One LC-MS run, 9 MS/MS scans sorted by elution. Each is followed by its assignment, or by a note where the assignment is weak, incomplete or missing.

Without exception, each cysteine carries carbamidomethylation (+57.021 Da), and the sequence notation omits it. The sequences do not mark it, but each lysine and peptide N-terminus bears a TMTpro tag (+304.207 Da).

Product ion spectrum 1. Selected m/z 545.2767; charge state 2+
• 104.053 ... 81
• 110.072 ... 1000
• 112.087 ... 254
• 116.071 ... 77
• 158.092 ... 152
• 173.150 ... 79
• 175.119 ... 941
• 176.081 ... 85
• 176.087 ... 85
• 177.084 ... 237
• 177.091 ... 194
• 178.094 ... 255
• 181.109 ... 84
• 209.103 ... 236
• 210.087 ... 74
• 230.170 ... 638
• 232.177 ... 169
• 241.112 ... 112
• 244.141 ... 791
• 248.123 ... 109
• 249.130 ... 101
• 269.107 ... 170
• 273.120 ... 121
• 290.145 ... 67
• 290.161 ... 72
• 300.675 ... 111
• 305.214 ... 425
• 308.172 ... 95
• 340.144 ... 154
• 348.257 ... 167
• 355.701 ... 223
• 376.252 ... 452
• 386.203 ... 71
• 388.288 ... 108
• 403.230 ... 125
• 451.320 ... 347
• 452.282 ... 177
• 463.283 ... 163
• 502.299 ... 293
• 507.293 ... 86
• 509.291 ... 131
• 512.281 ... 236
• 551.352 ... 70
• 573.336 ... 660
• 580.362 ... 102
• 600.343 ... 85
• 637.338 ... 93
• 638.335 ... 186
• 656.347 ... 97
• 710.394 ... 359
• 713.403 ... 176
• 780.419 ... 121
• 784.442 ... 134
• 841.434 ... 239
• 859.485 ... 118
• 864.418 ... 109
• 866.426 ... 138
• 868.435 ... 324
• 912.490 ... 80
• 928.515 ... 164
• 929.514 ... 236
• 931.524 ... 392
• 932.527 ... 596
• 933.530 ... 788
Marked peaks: none made
Likeliest peptide: unknown

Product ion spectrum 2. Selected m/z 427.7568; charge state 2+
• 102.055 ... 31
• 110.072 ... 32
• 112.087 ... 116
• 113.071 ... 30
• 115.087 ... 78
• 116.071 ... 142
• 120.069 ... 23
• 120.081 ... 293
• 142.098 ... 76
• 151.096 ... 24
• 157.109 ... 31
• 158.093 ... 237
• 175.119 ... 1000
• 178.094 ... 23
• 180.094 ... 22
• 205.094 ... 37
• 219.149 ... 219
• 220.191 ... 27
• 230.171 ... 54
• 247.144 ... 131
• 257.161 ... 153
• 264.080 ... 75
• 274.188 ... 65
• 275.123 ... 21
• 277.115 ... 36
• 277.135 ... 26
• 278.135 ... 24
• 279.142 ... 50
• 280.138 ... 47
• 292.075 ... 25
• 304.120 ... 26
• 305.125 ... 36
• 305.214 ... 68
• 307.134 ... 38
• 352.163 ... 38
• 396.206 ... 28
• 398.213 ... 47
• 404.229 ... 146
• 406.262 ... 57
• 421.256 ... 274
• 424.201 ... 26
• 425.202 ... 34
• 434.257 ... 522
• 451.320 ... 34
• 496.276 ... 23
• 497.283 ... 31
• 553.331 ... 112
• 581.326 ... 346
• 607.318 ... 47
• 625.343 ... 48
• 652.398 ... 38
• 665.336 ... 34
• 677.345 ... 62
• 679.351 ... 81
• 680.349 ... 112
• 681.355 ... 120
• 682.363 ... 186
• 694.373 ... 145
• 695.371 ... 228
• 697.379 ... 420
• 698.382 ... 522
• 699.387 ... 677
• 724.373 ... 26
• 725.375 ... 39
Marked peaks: none made
Likeliest peptide: no peptide assigned

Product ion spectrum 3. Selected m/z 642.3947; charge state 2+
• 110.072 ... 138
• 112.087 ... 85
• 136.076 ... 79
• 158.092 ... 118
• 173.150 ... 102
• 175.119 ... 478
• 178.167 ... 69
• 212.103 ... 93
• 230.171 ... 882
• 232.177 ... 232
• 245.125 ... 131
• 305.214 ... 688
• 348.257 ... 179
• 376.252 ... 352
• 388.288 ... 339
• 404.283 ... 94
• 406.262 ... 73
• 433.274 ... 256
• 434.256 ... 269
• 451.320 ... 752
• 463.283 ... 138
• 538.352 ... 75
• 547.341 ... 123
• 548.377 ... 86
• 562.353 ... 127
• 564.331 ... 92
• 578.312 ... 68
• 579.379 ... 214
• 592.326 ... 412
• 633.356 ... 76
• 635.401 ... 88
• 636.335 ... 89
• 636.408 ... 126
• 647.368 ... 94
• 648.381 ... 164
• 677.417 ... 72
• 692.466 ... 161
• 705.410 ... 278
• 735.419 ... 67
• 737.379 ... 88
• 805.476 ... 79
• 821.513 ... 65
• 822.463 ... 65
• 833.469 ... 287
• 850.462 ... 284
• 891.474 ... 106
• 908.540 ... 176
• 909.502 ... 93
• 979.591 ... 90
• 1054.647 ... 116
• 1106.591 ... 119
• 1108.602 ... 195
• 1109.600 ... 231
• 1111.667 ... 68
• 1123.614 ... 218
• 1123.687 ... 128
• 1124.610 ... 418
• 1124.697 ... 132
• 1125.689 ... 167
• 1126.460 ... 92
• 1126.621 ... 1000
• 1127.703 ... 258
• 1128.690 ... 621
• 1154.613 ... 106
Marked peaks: 305.214 is cleaved tag, 348.257 is a1, 376.252 is b1, 451.320 is y1, 463.283 is b2, 548.377 is y2, 562.353 is b3, 635.401 is y3, 705.410 is y4-NH3, 805.476 is a6, 821.513 is y5, 833.469 is b6, 908.540 is y6
Likeliest peptide: ASVSSPK (likely, 70%)

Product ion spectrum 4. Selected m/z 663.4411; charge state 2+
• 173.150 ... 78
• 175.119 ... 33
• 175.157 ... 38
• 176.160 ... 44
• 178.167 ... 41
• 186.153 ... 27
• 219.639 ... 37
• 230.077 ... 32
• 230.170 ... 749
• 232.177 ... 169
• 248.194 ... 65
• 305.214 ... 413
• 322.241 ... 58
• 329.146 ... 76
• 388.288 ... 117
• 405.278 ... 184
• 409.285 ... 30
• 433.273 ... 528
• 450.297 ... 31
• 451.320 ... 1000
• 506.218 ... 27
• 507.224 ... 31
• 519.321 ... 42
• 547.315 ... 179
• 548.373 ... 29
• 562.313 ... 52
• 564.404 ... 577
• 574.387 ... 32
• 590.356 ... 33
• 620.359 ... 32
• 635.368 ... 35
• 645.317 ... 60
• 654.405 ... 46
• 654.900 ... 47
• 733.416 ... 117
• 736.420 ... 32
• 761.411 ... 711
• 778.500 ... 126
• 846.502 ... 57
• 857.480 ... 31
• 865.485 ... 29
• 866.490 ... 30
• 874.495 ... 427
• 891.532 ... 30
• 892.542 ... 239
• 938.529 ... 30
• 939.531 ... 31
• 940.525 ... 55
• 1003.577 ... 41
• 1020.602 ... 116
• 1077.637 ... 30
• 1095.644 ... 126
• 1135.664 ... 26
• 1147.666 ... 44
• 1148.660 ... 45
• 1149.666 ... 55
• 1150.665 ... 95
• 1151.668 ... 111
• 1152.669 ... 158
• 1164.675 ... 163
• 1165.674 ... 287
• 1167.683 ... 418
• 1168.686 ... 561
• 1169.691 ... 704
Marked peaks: none made
Likeliest peptide: no peptide assigned

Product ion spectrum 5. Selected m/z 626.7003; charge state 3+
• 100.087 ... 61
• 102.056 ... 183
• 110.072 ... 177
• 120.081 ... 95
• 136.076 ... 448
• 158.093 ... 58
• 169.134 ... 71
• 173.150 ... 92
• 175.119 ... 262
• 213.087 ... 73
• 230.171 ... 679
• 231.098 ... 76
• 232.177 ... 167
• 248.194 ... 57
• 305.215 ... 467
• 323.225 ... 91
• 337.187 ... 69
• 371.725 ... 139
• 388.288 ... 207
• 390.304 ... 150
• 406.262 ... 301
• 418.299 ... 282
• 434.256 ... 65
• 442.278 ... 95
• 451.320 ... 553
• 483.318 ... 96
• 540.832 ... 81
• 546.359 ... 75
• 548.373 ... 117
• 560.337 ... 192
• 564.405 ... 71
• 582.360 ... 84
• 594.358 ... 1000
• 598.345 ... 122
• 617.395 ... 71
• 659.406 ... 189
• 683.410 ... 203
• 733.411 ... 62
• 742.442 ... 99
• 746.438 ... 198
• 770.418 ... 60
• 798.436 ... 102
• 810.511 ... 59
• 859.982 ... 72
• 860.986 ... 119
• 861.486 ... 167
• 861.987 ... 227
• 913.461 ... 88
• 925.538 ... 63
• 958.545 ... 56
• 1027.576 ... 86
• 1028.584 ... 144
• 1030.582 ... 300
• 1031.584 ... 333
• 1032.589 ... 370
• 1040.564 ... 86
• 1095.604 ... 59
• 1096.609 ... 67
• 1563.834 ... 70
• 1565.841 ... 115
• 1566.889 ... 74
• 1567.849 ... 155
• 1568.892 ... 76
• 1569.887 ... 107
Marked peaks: 305.215 is cleaved tag, 390.304 is a1, 418.299 is b1, 451.320 is y1, 483.318 is b3++, 540.832 is b4++, 582.360 is y2, 598.345 is b5++, 683.410 is y3, 798.436 is y4, 913.461 is y5
Likeliest peptide: LKDDDTMK (probable, 95%)
Molecular formula: C63[13C]21H143N13[15N]6O25S

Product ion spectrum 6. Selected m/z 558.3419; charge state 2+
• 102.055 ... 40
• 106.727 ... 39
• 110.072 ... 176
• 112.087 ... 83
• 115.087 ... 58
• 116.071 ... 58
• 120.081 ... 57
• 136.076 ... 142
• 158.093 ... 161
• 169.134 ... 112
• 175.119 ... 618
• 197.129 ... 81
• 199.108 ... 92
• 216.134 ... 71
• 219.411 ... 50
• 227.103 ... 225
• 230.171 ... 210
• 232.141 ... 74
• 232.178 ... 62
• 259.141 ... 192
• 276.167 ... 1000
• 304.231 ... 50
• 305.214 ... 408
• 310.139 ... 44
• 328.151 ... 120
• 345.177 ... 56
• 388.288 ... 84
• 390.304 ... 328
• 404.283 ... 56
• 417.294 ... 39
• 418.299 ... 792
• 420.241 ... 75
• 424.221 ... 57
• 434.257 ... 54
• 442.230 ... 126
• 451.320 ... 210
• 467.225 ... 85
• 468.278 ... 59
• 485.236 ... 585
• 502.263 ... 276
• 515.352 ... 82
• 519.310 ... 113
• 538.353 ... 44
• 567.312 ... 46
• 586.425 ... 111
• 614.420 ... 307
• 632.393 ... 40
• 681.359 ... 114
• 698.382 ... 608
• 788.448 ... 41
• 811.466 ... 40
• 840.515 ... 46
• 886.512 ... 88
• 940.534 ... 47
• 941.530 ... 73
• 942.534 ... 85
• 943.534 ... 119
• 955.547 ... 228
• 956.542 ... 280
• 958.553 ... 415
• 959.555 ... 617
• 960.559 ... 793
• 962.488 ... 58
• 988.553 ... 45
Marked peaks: 102.055 is immonium E, 112.087 is immonium R-NH3, 158.093 is y1-NH3, 169.134 is int PV-CO, 175.119 is y1, 197.129 is int PV, 199.108 is int PE-CO, 227.103 is int PE, 259.141 is y2-NH3, 276.167 is y2, 305.214 is cleaved tag, 310.139 is int PET-H2O, 328.151 is int PET, 390.304 is a1, 418.299 is b1, 485.236 is y4-NH3, 502.263 is y4, 515.352 is b2, 586.425 is a3, 614.420 is b3, 681.359 is y6-NH3, 698.382 is y6, 840.515 is b5
Likeliest peptide: LPVPETR (possible, 55%)

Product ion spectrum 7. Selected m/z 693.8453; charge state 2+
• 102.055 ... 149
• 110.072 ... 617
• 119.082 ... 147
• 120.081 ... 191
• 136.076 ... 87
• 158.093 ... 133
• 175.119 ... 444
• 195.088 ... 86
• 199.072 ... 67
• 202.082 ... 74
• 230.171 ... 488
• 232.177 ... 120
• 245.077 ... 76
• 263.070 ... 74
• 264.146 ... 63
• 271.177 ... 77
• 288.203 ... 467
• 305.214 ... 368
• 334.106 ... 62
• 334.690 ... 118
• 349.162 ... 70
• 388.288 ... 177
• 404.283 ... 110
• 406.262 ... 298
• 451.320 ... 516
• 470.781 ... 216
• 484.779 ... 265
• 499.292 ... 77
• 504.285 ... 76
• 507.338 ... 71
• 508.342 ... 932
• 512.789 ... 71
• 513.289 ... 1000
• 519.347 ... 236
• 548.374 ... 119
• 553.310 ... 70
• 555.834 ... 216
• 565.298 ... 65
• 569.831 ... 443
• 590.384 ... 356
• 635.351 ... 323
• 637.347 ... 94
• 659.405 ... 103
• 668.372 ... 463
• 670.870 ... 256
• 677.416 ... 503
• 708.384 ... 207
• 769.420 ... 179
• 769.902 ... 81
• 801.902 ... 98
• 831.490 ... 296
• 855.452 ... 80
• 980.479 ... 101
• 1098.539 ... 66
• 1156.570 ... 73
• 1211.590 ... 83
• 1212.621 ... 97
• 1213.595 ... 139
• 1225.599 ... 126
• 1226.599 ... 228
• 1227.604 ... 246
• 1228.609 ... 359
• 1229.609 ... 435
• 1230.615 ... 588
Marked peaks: none made
Likeliest peptide: no peptide assigned
Some peaks fit a peptide that may have been co-isolated: TGSSAFNELR/2 at m/z 693.37, with 175.119 is y1, 288.203 is y2, 637.347 is b4, 708.384 is b5, 855.452 is b6, 980.479 is y9, 1098.539 is b8

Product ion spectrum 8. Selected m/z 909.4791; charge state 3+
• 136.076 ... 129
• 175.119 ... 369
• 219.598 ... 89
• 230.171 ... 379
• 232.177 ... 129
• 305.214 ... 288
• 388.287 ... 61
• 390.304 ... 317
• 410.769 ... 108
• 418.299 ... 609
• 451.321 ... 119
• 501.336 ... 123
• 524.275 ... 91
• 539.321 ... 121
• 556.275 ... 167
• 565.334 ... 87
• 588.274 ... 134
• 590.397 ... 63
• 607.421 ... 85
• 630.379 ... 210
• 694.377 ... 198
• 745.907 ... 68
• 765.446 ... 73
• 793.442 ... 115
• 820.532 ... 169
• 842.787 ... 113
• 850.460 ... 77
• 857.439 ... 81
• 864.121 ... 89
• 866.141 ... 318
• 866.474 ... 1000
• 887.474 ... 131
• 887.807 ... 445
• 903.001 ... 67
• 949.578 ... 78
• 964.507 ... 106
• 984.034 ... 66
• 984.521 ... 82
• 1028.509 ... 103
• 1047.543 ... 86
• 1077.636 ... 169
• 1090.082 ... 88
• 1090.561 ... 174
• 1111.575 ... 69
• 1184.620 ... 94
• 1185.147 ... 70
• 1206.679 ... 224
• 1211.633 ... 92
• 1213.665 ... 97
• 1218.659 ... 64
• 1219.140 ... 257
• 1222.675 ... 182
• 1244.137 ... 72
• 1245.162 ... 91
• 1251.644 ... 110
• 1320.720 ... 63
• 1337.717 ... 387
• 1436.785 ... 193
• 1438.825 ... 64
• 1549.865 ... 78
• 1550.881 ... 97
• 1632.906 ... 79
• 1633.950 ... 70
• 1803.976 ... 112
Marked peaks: none made
Likeliest peptide: no peptide assigned
Some peaks fit a peptide that may have been co-isolated: LM[Oxidation]EYGNM[Oxidation]LVMEQENVKR/3 at m/z 908.81, with 175.119 is y1, 565.334 is b2, 607.421 is y2, 694.377 is b3, 820.532 is y4, 857.439 is b4, 949.578 is y5, 1028.509 is b6, 1077.636 is y6, 1206.679 is y7, 1337.717 is y8, 1436.785 is y9, 1549.865 is y10

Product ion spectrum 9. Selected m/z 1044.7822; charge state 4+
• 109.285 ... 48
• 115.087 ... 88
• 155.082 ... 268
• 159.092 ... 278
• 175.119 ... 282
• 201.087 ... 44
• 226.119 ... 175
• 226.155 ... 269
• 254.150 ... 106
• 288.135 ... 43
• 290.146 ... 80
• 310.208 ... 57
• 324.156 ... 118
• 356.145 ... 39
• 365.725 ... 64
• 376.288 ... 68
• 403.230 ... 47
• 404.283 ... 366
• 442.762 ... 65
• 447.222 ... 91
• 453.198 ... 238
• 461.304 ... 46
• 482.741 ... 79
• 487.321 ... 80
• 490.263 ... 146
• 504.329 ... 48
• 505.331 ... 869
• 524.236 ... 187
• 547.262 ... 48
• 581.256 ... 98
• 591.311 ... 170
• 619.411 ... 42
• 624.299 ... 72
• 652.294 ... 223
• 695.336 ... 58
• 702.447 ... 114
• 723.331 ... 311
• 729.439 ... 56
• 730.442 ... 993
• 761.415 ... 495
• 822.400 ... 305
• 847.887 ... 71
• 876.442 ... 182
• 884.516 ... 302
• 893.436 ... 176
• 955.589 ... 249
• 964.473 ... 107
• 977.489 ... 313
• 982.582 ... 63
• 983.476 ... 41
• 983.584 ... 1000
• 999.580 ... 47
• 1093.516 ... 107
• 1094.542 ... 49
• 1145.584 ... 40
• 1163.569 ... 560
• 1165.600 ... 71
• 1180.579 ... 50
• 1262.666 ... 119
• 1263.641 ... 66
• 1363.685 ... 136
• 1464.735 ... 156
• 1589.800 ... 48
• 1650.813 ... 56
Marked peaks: none made
Likeliest peptide: unassigned

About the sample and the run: The biological source of the sample is Arabidopsis thaliana. The study asks how autophagy contributes to acquired thermotolerance in Arabidopsis lacking the HSP70 co-chaperone FES1a. atg7 and atg7 fes1a seedlings were heat-acclimated, exposed to lethal heat stress and allowed to recover for 24 h, with unstressed seedlings as controls, in three biological replicates. Proteomes were compared by TMT quantitative proteomics. Nine-day-old seedlings were lysed in SDT buffer, digested with trypsin by FASP, and 100 µg peptides per sample were TMT-labelled. The pooled peptides were fractionated and analysed by LC-MS/MS on a Q Exactive HF. Conditions of this sample: material: seedlings; medium: MS solid medium. Digestion protease: trypsin. Recorded with HCD fragmentation (instrument: Q Exactive HF).